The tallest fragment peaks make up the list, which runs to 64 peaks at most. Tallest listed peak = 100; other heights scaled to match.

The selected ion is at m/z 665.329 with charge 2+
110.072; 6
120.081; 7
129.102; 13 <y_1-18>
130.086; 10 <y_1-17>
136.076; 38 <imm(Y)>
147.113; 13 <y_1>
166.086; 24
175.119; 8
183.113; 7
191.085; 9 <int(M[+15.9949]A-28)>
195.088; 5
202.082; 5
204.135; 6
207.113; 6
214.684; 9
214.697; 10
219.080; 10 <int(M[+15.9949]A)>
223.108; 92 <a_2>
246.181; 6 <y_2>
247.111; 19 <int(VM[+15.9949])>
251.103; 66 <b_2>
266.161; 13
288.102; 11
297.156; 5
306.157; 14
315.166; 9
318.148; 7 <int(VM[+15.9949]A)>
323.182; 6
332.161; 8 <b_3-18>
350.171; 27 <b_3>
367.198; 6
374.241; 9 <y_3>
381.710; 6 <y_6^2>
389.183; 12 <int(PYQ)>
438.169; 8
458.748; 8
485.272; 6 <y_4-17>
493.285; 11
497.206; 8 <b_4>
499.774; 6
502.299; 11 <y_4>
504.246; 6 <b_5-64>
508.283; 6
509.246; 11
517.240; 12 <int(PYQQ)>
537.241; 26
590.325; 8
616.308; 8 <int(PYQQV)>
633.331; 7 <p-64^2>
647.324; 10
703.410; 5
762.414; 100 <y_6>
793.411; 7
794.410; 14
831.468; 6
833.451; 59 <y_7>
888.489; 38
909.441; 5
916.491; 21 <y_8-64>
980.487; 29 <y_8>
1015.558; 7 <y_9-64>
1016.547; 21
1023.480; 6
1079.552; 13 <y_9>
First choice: SYVM[+15.9949]APYQQVK
Assignment confidence: firm, 99%
Modifications: oxidation on M4; Matched intensity: 64%; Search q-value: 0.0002
Likely also present: NSLQGGALTQVSR, 2+, precursor 665.86. Ions: y_1 175.119, b_2 202.082, b_3 315.166, y_5 590.325, y_6 703.410, y_8 831.468, y_9 888.489, y_10 1016.547

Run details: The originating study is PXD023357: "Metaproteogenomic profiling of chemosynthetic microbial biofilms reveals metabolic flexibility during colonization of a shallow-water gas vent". Experimental condition: organism: microbial mat metagenome (Epsilon- and Gammaproteobacteria); material: filamentous microbial biofilm; setting: shallow-water marine gas vent, about 3 m depth; extract: total protein, Laemmli buffer and urea, in-gel trypsin digest; method: label-free nanoLC-MS/MS, C18, Q Exactive HF, data-dependent acquisition. Proteins were proteolysed with trypsin.